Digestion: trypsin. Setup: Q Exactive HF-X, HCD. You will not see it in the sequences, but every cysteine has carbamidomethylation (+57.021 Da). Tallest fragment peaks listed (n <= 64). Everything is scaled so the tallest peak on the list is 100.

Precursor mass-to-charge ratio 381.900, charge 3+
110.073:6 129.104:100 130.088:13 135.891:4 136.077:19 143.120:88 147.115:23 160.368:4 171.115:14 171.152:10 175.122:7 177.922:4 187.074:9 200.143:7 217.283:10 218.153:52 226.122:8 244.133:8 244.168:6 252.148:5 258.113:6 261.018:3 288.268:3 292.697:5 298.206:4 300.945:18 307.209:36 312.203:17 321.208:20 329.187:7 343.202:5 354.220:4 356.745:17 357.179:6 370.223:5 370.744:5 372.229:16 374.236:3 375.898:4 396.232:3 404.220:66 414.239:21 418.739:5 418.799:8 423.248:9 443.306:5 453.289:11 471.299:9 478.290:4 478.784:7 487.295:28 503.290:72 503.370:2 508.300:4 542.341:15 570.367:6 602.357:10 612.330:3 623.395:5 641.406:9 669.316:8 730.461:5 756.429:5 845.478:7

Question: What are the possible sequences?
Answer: GLKDKVVGEAK
Confidence: very strong

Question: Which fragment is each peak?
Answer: [(129.104, "y1-H2O"), (143.120, "a2"), (503.290, "y5"), (404.220, "y4"), (218.153, "y2"), (487.295, "y9^2"), (147.115, "y1"), (414.239, "b4"), (321.208, "b6^2"), (312.203, "b6-H2O^2"), (372.229, "KDK internal"), (542.341, "b5"), (171.115, "b2"), (130.088, "y1-NH3"), (602.357, "y6"), (471.299, "KDKV internal"), (423.248, "y8^2"), (187.074, "GE internal"), (641.406, "b6"), (244.133, "KD internal"), (200.143, "y2-H2O"), (329.187, "y3-H2O"), (478.784, "y9-NH3^2"), (845.478, "y8"), (258.113, "GEA internal"), (357.179, "VGEA internal"), (730.461, "y7"), (343.202, "DKV internal"), (252.148, "y5^2"), (370.744, "b7^2"), (623.395, "b6-H2O"), (478.290, "y9-H2O^2"), (375.898, "precursor-H2O^3"), (396.232, "b4-H2O")]

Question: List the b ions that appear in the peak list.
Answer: b2, b4, b5, b6 and b7.

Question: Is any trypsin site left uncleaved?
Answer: Uncut after K3 and K5; total 2.

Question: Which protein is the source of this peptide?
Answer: CsbD family protein (MX635_07810, A0AAW8RBM7, Carnobacterium divergens), residues 10 to 20; it is shared, with other genes numbering 1.